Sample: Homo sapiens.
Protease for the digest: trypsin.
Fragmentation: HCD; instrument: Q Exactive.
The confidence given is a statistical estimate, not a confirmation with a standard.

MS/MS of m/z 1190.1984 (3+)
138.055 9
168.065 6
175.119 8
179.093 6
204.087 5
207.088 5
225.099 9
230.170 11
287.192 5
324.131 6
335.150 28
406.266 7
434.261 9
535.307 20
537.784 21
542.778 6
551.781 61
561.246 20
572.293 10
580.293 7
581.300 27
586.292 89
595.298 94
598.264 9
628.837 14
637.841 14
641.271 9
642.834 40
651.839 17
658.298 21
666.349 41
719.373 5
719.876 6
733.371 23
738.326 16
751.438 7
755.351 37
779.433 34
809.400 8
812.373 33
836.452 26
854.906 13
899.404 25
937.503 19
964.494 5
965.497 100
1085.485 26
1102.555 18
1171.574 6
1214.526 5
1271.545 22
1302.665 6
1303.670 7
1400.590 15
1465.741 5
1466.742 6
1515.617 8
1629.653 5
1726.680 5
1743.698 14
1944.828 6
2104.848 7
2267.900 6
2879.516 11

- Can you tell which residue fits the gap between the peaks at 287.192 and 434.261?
  The spacing comes out at 147.069. That corresponds to phenylalanine (F), residue mass 147.068.

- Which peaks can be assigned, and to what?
  b7 at 965.497; b9(2+) at 595.298; b9-H2O(2+) at 586.292; b8(2+) at 551.781; b4 at 666.349; b10-H2O(2+) at 642.834; y6 at 755.351; b5 at 779.433; y7 at 812.373; y2 at 335.150; b6 at 836.452; y9 at 1085.485; y8 at 899.404; b11(2+) at 733.371; y11 at 1271.545; y5 at 658.298; y4 at 561.246; b3 at 535.307; a7 at 937.503; b8 at 1102.555; b10(2+) at 651.839; y6-NH3 at 738.326; y12 at 1400.590; y15 at 1743.698; b13-H2O(2+) at 854.906; intact tag at 230.170; b2 at 434.261; HS internal at 225.099; y5-NH3 at 641.271; y13 at 1515.617; y1 at 175.119; a5 at 751.438; a2 at 406.266; b10 13C at 1303.670; b9-H2O at 1171.574; b8-H2O(2+) at 542.778; b11 13C at 1466.742; b10 at 1302.665; GEH internal at 324.131; b1 at 287.192; b11 at 1465.741; HS-H2O internal at 207.088; y14 at 1629.653; y10 at 1214.526; y15-NH3 at 1726.680

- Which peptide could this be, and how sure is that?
  (tmt)-GFTMIGEHSIYC(cam)TVNNDEGEWSGPPPEC(cam)R
Confidence in the match: 99%

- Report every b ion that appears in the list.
  b1, b2, b3, b4, b5, b6, b7, b8, b9, b10 and b11.

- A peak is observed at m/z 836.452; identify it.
  m/z 836.452 is identified as b6, representing the first 6 residues (GFTMIG), charge 1+.

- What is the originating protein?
  Complement decay-accelerating factor (CD55, P08174), residues 256 to 284.